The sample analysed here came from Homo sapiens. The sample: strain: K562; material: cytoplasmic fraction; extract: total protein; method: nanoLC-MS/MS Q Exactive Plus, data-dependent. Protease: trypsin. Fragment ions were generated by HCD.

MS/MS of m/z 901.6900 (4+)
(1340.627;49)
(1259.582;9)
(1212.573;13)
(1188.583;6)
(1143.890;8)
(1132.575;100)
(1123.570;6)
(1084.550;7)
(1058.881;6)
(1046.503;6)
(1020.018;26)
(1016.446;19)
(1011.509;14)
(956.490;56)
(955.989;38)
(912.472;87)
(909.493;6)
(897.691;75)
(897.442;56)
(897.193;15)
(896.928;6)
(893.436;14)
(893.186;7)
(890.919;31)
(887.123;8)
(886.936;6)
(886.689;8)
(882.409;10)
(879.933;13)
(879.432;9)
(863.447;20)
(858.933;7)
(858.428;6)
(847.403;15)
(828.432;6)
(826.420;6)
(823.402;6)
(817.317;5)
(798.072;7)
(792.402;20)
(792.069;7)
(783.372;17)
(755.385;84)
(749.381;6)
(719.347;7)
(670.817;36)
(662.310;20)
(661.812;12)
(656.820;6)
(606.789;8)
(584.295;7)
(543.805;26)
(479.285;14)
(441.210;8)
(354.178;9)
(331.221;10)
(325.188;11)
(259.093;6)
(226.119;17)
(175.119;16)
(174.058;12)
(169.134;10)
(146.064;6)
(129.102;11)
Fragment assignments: [(175.119, "y1"), (331.221, "y2"), (479.285, "y8^2+"), (543.805, "y9^2+"), (828.432, "y16^2+"), (912.472, "y18^2+"), (955.989, "y19^2+"), (1020.018, "y20^2+"), (1132.575, "y22^2+"), (755.385, "y22^3+"), (798.072, "y23^3+"), (863.447, "y25^3+"), (887.123, "y26^3+"), (858.428, "y33^4+"), (174.058, "b1"), (817.317, "b7"), (1016.446, "b9"), (1212.573, "b11"), (606.789, "b11^2+"), (1340.627, "b12"), (670.817, "b12^2+"), (719.347, "b13^2+"), (783.372, "b14^2+"), (847.403, "b15^2+"), (890.919, "b16^2+"), (1259.582, "b25^2+"), (1143.890, "b33^3+"), (1011.509, "y20-NH3^2+"), (1123.570, "y22-H2O^2+"), (661.812, "b12-H2O^2+"), (662.310, "b12-NH3^2+"), (882.409, "b16-NH3^2+"), (146.064, "a1"), (897.193, "p-H2O^4+"), (897.442, "p-NH3^4+"), (226.119, "QP internal"), (259.093, "EE internal"), (325.188, "PVQ internal"), (354.178, "QPQ internal"), (441.210, "PQQS internal"), (897.691, "p-NH3^4+ isotope"), (956.490, "y19^2+ isotope")]
Sequence: (+42.01)-MEEGGRDKAPVQPQQSPAAAPGGTDEKPSGKERR
Chance of being right: 90%
Mods: acetylation on the N-terminus
Molecular formula: C148H243N49O54S
Precursor mass error: -5.2 ppm
Backbone bonds with an ion: 15 of 33
From protein: 26S proteasome non-ATPase regulatory subunit 2 (PSMD2, Q13200)
Location: 1-34
Measured neutral mass: 3602.731 Da
Residues whose order the peaks leave open: E2-D7, P10-V11, P17-A18, A19-D25, K27-E32